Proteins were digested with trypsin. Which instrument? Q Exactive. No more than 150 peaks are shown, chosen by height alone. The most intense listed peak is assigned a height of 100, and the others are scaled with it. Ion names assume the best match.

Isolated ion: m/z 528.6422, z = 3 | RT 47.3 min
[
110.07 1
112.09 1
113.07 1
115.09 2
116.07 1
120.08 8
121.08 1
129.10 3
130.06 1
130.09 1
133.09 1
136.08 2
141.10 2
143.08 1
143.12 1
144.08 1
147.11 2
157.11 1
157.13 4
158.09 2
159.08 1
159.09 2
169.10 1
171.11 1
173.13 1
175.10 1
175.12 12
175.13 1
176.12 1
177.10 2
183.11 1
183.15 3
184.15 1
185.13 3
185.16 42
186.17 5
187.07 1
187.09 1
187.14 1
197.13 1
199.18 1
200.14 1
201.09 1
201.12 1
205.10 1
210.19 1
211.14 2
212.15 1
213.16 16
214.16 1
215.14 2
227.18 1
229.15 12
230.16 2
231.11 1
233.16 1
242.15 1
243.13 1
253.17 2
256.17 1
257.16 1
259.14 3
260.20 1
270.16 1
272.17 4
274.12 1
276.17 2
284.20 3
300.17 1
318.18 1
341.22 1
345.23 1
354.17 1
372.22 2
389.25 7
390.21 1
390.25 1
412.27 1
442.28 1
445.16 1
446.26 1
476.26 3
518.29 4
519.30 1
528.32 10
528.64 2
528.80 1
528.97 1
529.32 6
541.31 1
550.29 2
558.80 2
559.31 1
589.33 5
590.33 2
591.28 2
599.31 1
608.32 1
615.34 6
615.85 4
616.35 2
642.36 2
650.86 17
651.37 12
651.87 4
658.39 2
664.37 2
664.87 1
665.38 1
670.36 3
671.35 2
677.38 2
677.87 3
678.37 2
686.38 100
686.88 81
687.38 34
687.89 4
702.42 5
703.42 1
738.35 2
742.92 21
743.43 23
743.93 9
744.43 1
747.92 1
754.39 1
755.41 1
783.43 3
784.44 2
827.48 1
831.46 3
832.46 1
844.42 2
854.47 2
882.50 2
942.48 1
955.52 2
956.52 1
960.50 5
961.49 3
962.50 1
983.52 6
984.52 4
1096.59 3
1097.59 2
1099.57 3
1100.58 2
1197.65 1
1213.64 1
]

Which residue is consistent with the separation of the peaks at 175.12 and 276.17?
The gap is 101.05, which matches threonine (T), residue mass 101.05.

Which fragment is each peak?
y1 +R 175.12
y2 +T 276.17
y3 +L 389.25
y4 +E 518.29
y5 +A 589.33
y6 +L 702.42
y7 +E 831.46
y8 +E 960.50
y9^2+ +R 558.80
y10^2+ +I 615.34
y11^2+ +A 650.86
y12^2+ +A 686.38
y13^2+ +L 742.92
b2 +VL 213.16
b3 +A 284.20
b8 882.50
y1-18 157.11
y1-17 158.09
y2-17 259.14
y3-17 372.22
y8-18 942.48
y9-17 1099.57
y9-17^2+ 550.29
y11-17^2+ 642.36
y12-18^2+ 677.38
y12-17^2+ 677.87
a2 185.16
precursor^3+ 528.64
internal AA-28 115.09
internal AA 143.08
internal LA-28 157.13
internal LA 185.13
internal LT-28 187.14
internal LT-18 197.13
internal AE 201.09
internal LT 215.14
internal EL 243.13
internal LAA 256.17
internal AAIR 412.27
immonium R-17 112.09
y1 13C 176.12
a2 13C 186.17
b2 13C 214.16
y3 13C 390.25
y4 13C 519.30
precursor^3+ 13C 528.97
y9^2+ 13C 559.31
y5 13C 590.33
y10^2+ 13C 615.85
y10^2+ 13C2 616.35
y11^2+ 13C 651.37
y11^2+ 13C2 651.87
y12-17^2+ 13C 678.37
y12^2+ 13C 686.88
y12^2+ 13C2 687.38
y12^2+ 13C3 687.89
y6 13C 703.42
y13^2+ 13C 743.43
y13^2+ 13C2 743.93
y13^2+ 13C3 744.43
y7 13C 832.46
y9-17 13C 1100.58

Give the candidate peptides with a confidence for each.
VLAAIREELAELTR - 99%

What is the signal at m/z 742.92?
The annotation at m/z 742.92 is y13^2+, which stands for the last 13 residues (LAAIREELAELTR), charge 2+.

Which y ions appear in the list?
y1, y2, y3, y4, y5, y6, y7, y8, y9, y10, y11, y12 and y13.

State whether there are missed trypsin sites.
Number missed: 1, directly after R6.